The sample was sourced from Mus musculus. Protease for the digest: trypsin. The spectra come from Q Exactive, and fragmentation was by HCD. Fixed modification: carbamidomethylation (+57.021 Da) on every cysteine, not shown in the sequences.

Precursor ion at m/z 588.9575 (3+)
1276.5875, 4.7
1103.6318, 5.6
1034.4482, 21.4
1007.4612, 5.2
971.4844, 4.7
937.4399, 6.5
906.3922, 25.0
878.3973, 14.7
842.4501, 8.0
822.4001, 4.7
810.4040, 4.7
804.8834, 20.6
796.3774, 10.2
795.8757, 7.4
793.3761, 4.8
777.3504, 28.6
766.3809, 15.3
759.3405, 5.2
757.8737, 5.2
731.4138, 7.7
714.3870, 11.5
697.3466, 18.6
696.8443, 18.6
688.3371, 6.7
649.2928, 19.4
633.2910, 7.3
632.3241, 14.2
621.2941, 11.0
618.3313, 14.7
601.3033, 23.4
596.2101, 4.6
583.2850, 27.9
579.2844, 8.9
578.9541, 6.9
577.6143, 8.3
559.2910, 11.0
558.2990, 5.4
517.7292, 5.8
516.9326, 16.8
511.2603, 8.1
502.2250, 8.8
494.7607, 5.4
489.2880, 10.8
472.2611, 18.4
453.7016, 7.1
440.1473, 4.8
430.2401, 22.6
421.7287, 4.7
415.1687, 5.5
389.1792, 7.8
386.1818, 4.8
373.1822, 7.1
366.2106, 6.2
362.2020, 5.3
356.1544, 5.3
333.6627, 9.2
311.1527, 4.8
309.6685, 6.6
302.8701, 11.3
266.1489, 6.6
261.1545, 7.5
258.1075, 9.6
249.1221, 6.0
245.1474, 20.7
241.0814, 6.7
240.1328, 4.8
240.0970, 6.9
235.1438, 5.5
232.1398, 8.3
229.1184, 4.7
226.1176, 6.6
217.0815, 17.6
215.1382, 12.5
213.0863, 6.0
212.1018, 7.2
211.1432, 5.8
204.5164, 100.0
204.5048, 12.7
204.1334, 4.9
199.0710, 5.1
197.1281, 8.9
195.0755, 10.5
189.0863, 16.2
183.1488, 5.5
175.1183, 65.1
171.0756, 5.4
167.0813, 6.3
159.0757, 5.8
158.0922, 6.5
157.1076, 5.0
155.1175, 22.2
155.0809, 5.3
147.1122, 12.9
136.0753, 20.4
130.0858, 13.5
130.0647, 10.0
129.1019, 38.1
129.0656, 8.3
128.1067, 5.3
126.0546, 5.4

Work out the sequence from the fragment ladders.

For the precursor at m/z 588.9575 in charge state 3+, the neutral mass is 1763.851 Da.

y series, read from the C-terminus, starting from water plus a proton (19.018):
y1 175.1183: +156.1005 = R
y? 489.2880: +314.1697 = a gap, perhaps K + W
y? 618.3313: +129.0433 = E
y? 731.4138: +113.0825 = L/I
How far from the last y ion to MH+? 1033.44 = a gap, left open

b series, read from the N-terminus, starting from a proton (1.007):
b2 217.0815: +216.0742 = a gap, perhaps D + T, or E + S
b3 373.1822: +156.1007 = R
b4 502.2250: +129.0428 = E
b5 649.2928: +147.0678 = F
b6 777.3504: +128.0576 = Q
b7 906.3922: +129.0418 = E
b8 1034.4482: +128.0560 = Q
b10 1276.5875: +242.1393 = a gap, perhaps E + L/I, or K + N

These singly charged ions give only part of the sequence: (216.0742 Da)REFQEQLE(314.1697 Da)R. Each L may be isoleucine.

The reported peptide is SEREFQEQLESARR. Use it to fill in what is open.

- SE: calculated 216.075, observed 216.0742
- SAR: calculated 314.170, observed 314.1697
The peptide's calculated mass is 1763.855 Da.

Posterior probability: 0.99
Matched peaks: 157.1076 y1-H2O | 158.0922 y1-NH3 | 159.0757 int(SA) | 175.1183 y1 | 189.0863 a2 | 199.0710 b2-H2O | 217.0815 b2 | 240.0970 int(QE-H2O) | 245.1474 y4++ | 258.1075 int(QE) | 309.6685 y5++ | 356.1544 b3-NH3 | 366.2106 y6++ | 373.1822 b3 | 389.1792 b6++ | 421.7287 y7-NH3++ | 430.2401 y7++ | 453.7016 b7++ | 472.2611 y4-NH3 | 489.2880 y4 | 494.7607 y8++ | 502.2250 b4 | 516.9326 y12+++ | 517.7292 b8++ | 583.2850 parent-NH3+++ | 601.3033 y5-NH3 | 618.3313 y5 | 621.2941 a5 | 632.3241 y10++ | 649.2928 b5 | 688.3371 y11-NH3++ | 696.8443 y11++ | 697.3466 y11++ isotope | 714.3870 y6-NH3 | 731.4138 y6 | 759.3405 b6-H2O | 766.3809 y12-NH3++ | 777.3504 b6 | 795.8757 b13++ | 796.3774 b13++ isotope | 842.4501 y7-NH3 | 878.3973 a7 | 906.3922 b7 | 971.4844 y8-NH3 | 1034.4482 b8 | 1276.5875 b10